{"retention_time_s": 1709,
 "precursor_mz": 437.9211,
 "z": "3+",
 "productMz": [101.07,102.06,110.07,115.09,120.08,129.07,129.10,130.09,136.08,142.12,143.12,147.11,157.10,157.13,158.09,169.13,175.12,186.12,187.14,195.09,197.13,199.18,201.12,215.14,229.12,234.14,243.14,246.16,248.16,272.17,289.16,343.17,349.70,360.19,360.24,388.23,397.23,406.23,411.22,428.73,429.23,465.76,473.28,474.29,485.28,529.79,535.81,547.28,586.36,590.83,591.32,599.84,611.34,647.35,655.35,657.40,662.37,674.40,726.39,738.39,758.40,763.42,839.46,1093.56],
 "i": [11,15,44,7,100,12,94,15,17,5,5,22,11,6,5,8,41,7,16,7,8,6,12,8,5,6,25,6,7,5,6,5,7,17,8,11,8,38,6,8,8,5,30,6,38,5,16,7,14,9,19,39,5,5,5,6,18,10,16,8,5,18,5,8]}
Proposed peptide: IQREQALLNAR
Reliability: very strong, 99%
PTMs: none | Elemental formula: C55H98N20O17 | Share of listed intensity explained: 27% | Source protein: Activating signal cointegrator 1 complex subunit 3 (ASCC3, Q8N3C0) | Position in protein: 374-384 | Measured neutral mass: 1310.741 Da | Residues whose order the peaks leave open: R3-Q5
Explained peaks: y1 at 175.12 | y2 at 246.16 | y3 at 360.19 | y4 at 473.28 | y5 at 586.36 | y6 at 657.40 | y9 2+ at 535.81 | y10 2+ at 599.84 | b5 at 655.35 | b6 at 726.39 | b7 at 839.46 | y1-NH3 at 158.09 | y3-NH3 at 343.17 | y10-H2O 2+ at 590.83 | y10-NH3 2+ at 591.32 | immonium Q at 101.07 | immonium E at 102.06
Probably mixed in: AGVENGKPTHFTVYTK/4 at m/z 437.98, with b2 at 129.07 | y1 at 147.11 | y2 at 248.16 | y3 at 411.22 | y5 at 611.34 | y6 at 758.40 | y9 at 1093.56

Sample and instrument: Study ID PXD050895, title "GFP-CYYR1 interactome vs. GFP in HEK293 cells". The specimen is from Homo sapiens. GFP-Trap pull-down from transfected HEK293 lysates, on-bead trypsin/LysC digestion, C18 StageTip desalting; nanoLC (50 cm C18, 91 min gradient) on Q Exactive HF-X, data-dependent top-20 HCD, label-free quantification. Conditions of this sample: strain: HEK293; material: cell lysate; extract: GFP-Trap affinity pull-down. Enzyme used for proteolysis: trypsin. Mass spectrometer Q Exactive HF-X, fragmentation HCD.